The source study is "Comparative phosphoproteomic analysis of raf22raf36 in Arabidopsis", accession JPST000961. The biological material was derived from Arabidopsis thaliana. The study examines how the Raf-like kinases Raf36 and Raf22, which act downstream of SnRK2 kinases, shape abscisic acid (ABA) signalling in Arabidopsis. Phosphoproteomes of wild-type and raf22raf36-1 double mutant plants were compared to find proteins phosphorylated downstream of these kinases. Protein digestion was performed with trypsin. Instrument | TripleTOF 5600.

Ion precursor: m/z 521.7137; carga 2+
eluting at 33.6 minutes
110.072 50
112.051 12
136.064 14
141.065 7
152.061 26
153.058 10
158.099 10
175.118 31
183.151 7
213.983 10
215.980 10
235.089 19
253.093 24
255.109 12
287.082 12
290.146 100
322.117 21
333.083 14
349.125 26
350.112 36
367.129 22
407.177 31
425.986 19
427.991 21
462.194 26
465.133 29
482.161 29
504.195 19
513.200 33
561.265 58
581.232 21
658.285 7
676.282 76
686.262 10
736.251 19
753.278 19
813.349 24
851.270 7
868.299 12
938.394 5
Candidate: DNHDVGDDR (prob. 99%)
Modified residues: none
Formula: C39H59N15O19
Bond coverage: 6 of 8
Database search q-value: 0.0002
Neutral mass: 1041.413 Da
Order not shown by the fragments: D1-N2, G6-D7
Fragment annotation: 175.118 (y1+); 290.146 (y2+); 462.194 (y4+); 561.265 (y5+); 676.282 (y6+); 813.349 (y7+); 407.177 (y7++); 367.129 (b3+); 482.161 (b4+); 581.232 (b5+); 753.278 (b7+); 868.299 (b8+); 658.285 (y6-H2O+); 349.125 (b3-H2O+); 350.112 (b3-NH3+); 465.133 (b4-NH3+); 736.251 (b7-NH3+); 851.270 (b8-NH3+); 513.200 (precursor-NH3++); 253.093 (internal HD); 110.072 (imm(H))